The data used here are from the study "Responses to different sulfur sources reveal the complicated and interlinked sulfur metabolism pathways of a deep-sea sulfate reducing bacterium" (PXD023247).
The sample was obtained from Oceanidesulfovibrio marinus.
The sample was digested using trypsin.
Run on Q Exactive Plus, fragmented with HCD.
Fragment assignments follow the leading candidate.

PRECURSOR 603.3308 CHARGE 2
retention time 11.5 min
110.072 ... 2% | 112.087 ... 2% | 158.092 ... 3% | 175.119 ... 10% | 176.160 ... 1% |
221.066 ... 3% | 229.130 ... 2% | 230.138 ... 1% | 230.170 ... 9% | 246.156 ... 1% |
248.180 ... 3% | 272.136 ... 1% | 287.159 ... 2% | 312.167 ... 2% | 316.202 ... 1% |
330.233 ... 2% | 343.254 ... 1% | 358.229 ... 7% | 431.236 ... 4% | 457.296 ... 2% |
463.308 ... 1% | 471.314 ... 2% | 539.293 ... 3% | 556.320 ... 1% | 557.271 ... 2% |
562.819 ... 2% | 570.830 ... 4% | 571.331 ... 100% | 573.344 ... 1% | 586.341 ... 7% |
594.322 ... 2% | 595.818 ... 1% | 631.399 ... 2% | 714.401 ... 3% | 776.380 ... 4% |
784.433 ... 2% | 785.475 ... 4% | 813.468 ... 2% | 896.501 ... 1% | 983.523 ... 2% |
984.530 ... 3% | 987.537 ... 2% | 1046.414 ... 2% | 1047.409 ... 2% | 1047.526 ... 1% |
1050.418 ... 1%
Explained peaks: y1 (175.119); y2 (246.156); b1 (358.229); b2 (457.296); b3 (586.341); b4 (714.401); b5 (813.468); y1-NH3 (158.092); y2-NH3 (229.130); y5-CH4SO (556.320); y7-CH4SO (784.433); b6-CH4SO (896.501); a1 (330.233); a5 (785.475); precursor-CH4SO++ (571.331); precursor-H2O++ (594.322); immonium R-NH3 (112.087); intact tag (230.170)
Putative peptide: (tmt)-QVEQVM(ox)AR (0.99)
Modified residues: a TMT 6/10/11-plex tag on the N-terminus and oxidation on M6; Elemental formula: C47[13C]4H89N14[15N]O16S; Calculated monoisotopic mass: 1204.6437 Da; Mass error: +2.8 ppm; Matched intensity: 74%; Protein match: Phenylacetate--CoA ligase (DQK91_10110, A0A6P1ZHX6); Position in protein: 343-350; Species: Oceanidesulfovibrio marinus; Specificity: one end was not made by the enzyme; Order not fixed by the main ion series: none